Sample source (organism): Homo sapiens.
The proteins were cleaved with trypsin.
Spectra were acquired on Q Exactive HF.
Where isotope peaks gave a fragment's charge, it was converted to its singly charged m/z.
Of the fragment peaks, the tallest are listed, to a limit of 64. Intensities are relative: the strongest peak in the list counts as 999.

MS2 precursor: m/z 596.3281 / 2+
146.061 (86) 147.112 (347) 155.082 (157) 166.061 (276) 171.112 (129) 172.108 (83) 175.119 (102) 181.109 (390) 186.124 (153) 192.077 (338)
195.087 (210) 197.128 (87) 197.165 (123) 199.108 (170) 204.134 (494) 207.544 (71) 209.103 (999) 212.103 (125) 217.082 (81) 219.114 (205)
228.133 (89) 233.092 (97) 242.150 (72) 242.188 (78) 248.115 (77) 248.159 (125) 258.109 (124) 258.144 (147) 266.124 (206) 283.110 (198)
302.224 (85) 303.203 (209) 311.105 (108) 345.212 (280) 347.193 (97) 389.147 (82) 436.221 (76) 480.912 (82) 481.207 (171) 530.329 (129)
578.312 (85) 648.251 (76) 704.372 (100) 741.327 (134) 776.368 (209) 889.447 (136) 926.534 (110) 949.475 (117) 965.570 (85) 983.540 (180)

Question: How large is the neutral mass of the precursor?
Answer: It comes to 1190.642 Da, via (m/z − 1.00728) × 2.

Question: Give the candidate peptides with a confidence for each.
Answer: AHGPGLEGGLVGK
Assignment confidence: 0.99

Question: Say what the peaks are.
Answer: 147.112 -> y1, 155.082 -> internal-GP, 171.112 -> internal-GL, 181.109 -> a2, 186.124 -> y2-H2O, 195.087 -> internal-HG, 204.134 -> y2, 209.103 -> b2, 212.103 -> internal-GPG, 228.133 -> internal-GGL, 248.115 -> b3-H2O, 258.144 -> b6-H2O 2+, 266.124 -> b3, 303.203 -> y3, 436.221 -> b10-H2O 2+, 530.329 -> y6, 776.368 -> b9, 889.447 -> b10, 926.534 -> y10, 983.540 -> y11